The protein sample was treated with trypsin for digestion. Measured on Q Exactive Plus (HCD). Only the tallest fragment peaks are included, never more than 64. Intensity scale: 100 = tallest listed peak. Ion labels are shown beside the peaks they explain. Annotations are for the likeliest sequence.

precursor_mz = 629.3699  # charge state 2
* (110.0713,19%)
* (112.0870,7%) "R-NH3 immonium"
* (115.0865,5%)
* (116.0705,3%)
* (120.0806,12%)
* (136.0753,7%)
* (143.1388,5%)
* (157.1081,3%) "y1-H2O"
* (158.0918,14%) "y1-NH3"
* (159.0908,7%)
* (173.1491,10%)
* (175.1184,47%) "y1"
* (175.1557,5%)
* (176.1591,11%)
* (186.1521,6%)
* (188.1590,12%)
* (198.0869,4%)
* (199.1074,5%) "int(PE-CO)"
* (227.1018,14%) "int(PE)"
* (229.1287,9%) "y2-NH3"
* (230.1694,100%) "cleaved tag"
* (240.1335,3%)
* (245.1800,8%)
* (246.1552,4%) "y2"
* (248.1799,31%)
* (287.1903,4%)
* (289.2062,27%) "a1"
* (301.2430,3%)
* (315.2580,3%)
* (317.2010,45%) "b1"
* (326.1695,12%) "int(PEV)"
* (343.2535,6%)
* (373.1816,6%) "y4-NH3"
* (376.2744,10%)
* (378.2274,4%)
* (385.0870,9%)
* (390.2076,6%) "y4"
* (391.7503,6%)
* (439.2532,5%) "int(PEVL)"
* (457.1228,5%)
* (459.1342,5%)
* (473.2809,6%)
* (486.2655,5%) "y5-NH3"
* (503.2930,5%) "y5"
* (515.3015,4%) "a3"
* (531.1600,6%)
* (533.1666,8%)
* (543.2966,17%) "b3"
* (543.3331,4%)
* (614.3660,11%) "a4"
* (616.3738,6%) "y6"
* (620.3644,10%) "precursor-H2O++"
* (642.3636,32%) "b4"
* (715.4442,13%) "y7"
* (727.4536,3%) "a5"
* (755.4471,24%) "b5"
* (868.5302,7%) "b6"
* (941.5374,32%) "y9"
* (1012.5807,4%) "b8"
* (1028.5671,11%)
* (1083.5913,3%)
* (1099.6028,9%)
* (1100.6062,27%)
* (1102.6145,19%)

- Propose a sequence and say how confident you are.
  (tmt)-SPEVLLGSAR (99%)

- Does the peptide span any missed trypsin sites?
  Missed cleavages: none.

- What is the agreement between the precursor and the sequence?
  The calculated m/z is 629.3718, so the error is -3.1 ppm.

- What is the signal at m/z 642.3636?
  That's b4 at m/z 642.3636, in other words the first 4 residues (SPEV), charge 1+.